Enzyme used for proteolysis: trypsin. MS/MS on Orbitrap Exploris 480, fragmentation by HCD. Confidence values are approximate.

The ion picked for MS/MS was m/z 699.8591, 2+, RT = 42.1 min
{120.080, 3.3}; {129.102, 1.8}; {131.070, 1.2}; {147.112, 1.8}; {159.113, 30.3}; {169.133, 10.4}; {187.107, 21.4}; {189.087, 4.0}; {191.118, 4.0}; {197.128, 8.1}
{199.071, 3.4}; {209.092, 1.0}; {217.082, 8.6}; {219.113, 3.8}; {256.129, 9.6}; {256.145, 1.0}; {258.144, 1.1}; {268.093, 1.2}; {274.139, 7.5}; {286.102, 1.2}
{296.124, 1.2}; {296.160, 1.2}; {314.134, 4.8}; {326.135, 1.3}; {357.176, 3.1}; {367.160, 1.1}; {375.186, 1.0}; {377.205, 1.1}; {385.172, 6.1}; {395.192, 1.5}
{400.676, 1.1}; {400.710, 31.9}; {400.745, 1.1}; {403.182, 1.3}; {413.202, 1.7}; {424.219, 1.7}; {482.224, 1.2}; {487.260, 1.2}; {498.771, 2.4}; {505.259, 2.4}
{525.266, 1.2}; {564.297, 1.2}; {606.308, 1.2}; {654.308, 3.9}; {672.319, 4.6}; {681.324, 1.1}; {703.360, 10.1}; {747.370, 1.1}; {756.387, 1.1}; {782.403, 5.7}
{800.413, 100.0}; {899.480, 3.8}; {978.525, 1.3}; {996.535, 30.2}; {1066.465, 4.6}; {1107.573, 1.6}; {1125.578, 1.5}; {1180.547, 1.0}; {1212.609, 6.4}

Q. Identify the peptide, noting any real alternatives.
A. SVSEPVPPTGATEK
Reliability: 99%

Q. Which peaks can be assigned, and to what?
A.
  129.102 y1-H2O+
  147.112 y1+
  159.113 a2+
  169.133 internal PV-CO
  187.107 b2+
  189.087 internal SE-CO
  197.128 internal PV
  199.071 internal SE-H2O
  217.082 internal SE
  256.129 b3-H2O+
  258.144 y2-H2O+
  274.139 b3+
  296.124 internal SEP-H2O
  296.160 internal PPT
  314.134 internal SEP
  375.186 a4+
  377.205 y3+
  385.172 b4-H2O+
  400.710 y8++
  403.182 b4+
  413.202 internal VSEP
  424.219 internal PPTGA
  482.224 b5-H2O+
  498.771 y10++
  505.259 y5+
  525.266 internal PPTGAT
  606.308 y6+
  703.360 y7+
  782.403 y8-H2O+
  800.413 y8+
  899.480 y9+
  978.525 y10-H2O+
  996.535 y10+
  1107.573 y11-H2O+
  1125.578 y11+
  1212.609 y12+

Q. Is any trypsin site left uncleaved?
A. No missed cleavages.

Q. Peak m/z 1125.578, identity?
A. The peak at m/z 1125.578 belongs to y11+, i.e. the last 11 residues (EPVPPTGATEK), charge 1+.

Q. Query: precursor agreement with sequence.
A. The theoretical value, m/z 699.8592, yields a relative error of -0.1 ppm.

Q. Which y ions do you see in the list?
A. y1, y3, y5, y6, y7, y8, y9, y10, y11 and y12.